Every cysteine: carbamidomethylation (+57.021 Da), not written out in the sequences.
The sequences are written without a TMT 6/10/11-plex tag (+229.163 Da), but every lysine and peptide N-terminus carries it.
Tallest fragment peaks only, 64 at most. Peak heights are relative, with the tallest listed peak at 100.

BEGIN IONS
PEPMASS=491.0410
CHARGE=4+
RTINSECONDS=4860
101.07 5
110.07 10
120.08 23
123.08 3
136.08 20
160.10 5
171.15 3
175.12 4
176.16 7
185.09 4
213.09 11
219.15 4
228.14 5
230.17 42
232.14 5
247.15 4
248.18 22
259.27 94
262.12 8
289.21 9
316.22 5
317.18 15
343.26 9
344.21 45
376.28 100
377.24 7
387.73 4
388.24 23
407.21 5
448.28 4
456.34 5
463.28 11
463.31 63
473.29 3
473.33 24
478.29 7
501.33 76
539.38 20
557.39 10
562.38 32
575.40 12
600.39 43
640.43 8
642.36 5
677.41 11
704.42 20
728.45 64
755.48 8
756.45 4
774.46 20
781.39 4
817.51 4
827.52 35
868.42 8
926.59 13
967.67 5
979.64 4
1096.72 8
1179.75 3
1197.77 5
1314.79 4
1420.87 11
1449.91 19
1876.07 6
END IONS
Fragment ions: 376.28 [y1+ +K], 463.31 [y2+ +S], 562.38 [y3+ +V], 677.41 [y4+ +D], 774.46 [y5+ +P], 387.73 [y5++], 388.24 [b2+ +TG], 501.33 [b3+ +I], 600.39 [b4+ +V], 728.45 [b5+ +Q], 827.52 [b6+ +V], 926.59 [b7+ +V], 756.45 [y5-H2O+], 473.33 [a3+], 185.09 [int. PD-CO], 213.09 [int. PD], 219.15 [int. VF-CO], 228.14 [int. VQ], 247.15 [int. VF], 262.12 [int. FN], 101.07 [Imm-Q], 120.08 [Imm-F], 230.17 [whole tag]
Best match: TGIVQVVFNPDVSK [99%]
Modifications: only the fixed ones | Calculated mass: 1960.1399 Da | Share of listed intensity explained: 57% | Cleavages seen: 11 of 13 | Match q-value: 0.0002 | Protein: Aspartate--tRNA(Asp/Asn) ligase (aspS, O32038) | Observed mass: 1960.135 Da

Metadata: Sample: Bacillus subtilis PY79. Sample details: strain: PY79; material: mature spores; extract: high pH reversed-phase peptide fraction; fraction: 7. Digestion enzyme: trypsin. Data were collected on Orbitrap Fusion.